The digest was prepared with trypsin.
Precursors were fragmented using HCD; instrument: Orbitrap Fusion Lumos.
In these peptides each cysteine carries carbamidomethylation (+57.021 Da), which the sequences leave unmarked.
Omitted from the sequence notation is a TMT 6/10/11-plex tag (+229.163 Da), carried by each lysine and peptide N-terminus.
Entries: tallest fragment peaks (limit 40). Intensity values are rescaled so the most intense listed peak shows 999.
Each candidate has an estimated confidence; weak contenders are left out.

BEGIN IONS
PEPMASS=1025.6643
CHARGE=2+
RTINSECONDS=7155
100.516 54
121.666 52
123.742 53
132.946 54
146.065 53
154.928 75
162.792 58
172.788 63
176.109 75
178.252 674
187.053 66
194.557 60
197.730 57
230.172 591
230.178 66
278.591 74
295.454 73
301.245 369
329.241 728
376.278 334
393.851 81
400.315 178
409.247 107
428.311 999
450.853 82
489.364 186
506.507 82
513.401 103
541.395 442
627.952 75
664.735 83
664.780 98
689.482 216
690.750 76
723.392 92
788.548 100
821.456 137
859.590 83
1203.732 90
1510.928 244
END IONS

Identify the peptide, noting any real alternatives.
VVLPPLTNQAVSLIK (confidence 99%)

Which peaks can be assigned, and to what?
| m/z | ion |
|---|---|
| 230.172 | whole tag |
| 301.245 | a1 |
| 329.241 | b1 |
| 376.278 | y1 |
| 400.315 | a2 |
| 409.247 | internal PPLT |
| 428.311 | b2 |
| 489.364 | y2 |
| 513.401 | a3 |
| 541.395 | b3 |
| 689.482 | y4 |
| 788.548 | y5 |
| 859.590 | y6 |